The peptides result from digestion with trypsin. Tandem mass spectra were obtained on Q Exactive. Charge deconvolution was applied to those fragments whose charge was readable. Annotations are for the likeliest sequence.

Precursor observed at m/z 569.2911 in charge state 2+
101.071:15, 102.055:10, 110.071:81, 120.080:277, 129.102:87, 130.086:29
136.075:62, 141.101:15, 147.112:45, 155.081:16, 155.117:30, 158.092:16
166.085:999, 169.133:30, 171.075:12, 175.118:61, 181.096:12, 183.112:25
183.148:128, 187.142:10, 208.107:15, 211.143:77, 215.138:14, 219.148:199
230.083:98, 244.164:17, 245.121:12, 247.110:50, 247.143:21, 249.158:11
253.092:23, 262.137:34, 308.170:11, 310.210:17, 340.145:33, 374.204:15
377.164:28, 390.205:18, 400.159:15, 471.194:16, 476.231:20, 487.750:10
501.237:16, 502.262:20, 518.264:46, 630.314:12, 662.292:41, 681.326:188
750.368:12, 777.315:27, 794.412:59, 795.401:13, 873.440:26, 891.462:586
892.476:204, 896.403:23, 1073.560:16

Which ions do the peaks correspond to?
175.12 → y1 +R
390.21 → y3 +QS
518.26 → y4 +Q
681.33 → y5 +Y
794.41 → y6 +L
891.46 → y7 +P
247.11 → b2 +VM[+15.9949]
158.09 → y1-NH3
245.12 → y2-NH3
501.24 → y4-NH3
183.11 → b2-CH4SO
374.20 → internal PLY
502.26 → internal PLYQ
101.07 → imm(Q)
136.08 → imm(Y)

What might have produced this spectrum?
* VM[+15.9949]PLYQQSR | 0.99

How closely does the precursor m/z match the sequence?
The calculated value is m/z 569.2897, and the resulting error is +2.5 ppm.